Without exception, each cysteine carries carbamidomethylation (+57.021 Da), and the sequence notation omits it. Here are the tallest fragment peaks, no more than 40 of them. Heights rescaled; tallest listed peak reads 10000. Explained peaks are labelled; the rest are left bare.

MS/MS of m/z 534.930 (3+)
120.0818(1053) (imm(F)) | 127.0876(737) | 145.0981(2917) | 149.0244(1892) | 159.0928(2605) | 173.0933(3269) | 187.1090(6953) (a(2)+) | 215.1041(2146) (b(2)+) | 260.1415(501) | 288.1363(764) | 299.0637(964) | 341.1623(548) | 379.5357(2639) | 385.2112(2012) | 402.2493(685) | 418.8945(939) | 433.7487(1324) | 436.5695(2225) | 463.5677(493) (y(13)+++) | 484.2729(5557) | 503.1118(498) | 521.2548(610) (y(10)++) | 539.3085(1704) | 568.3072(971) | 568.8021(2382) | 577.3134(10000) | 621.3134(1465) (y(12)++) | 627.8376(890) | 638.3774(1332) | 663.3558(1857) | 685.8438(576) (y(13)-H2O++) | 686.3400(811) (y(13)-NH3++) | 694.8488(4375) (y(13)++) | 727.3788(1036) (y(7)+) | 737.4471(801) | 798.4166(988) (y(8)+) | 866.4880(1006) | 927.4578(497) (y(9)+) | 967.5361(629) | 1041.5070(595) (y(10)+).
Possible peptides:
- DVFSLNEASGDHALK (90%)
Formula: C69H107N19O25
Intensity explained: 29%
Bond coverage: 6 of 14
Protein: Dual specificity calcium/calmodulin-dependent 3',5'-cyclic nucleotide phosphodiesterase 1C (PDE1C, Q14123)
Protein's organism: Homo sapiens
Neutral mass: 1601.768 Da

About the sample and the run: The sample originates from Homo sapiens. Fragmentation = HCD.